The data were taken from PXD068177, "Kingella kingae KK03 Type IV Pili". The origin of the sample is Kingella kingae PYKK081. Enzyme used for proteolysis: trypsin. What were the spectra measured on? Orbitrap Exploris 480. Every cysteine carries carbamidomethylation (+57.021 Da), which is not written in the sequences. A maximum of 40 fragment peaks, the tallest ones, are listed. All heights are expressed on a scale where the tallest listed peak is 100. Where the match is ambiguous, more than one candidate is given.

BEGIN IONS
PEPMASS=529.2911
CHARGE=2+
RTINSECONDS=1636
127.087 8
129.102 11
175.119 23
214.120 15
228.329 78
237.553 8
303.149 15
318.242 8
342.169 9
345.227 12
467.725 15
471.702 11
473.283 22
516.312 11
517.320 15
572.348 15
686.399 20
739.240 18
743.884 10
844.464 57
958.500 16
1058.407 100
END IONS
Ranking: {"VNGTNVQAVR": "99%"}
Calculated mass: 1056.5676 Da
Bond coverage: 7 of 9
From protein: Outer membrane protein class 4 (rmpM, A0AAX2J3D6)
Position in protein: 116-125
Measured neutral mass: 1056.568 Da
Residues whose order the peaks leave open: G3-T4, A8-V9
Fragment matches: 175.119 -> y1, 214.120 -> b2, 345.227 -> y3, 473.283 -> y4, 572.348 -> y5, 686.399 -> y6, 844.464 -> y8, 958.500 -> y9